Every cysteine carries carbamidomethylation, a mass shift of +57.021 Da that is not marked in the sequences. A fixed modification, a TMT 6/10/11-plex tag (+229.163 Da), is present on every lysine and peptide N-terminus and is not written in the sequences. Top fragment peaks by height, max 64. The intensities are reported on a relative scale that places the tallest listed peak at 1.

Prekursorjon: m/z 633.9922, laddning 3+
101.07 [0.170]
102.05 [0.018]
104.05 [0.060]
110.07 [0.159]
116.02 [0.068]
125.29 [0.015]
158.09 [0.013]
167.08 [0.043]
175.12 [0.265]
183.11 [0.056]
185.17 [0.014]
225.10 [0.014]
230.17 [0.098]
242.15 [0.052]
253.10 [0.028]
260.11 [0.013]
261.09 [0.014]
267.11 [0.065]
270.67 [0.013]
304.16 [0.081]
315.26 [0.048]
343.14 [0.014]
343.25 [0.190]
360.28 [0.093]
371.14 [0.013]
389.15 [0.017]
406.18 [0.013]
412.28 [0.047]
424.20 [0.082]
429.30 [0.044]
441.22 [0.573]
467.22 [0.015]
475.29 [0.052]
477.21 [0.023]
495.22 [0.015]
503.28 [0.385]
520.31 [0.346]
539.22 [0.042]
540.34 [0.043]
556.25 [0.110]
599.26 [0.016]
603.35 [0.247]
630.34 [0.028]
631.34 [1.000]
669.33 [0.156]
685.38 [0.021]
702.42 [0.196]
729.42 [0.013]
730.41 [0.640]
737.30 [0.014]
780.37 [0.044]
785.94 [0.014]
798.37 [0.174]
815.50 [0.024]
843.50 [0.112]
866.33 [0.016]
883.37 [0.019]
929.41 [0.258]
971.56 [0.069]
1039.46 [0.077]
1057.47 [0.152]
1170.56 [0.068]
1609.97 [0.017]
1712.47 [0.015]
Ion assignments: 175.12 [y1], 304.16 [y2], 441.22 [y3], 556.25 [y4], 669.33 [y5], 798.37 [y6], 929.41 [y7], 1057.47 [y8], 1170.56 [y9], 343.25 [b1], 503.28 [b2], 631.34 [b3], 730.41 [b4], 843.50 [b5], 971.56 [b6], 158.09 [y1-NH3], 424.20 [y3-NH3], 539.22 [y4-NH3], 780.37 [y6-H2O], 1039.46 [y8-H2O], 315.26 [a1], 475.29 [a2], 603.35 [a3], 702.42 [a4], 815.50 [a5], 242.15 [int(IQ)], 253.10 [int(DH)], 260.11 [int(QM)], 261.09 [int(ME)], 267.11 [int(HE)], 371.14 [int(QME-H2O)], 389.15 [int(QME)], 495.22 [int(ELDH)], 101.07 [imm Q], 102.05 [imm E], 104.05 [imm M], 110.07 [imm H], 230.17 [cleaved tag]
Peptide call: LCQVIQMELDHER (99%)
Molecular formula: C77[13C]4H135N22[15N]O25S2
Monoisotopic mass: 1898.9545 Da
Error: +0.1 ppm
Matched intensity: 85%
Bonds covered: 12 of 12
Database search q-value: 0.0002
Termini: one end was not made by the enzyme
Residues the ladder does not order: none

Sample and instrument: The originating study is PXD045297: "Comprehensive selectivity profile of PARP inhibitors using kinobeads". The sample was taken from Homo sapiens. Experimental condition: material: lysate mix of HEK293, K-562, HepG2 cells and placenta; method: kinobeads pull-down, TMT labelled. Peptides were generated by digestion with trypsin.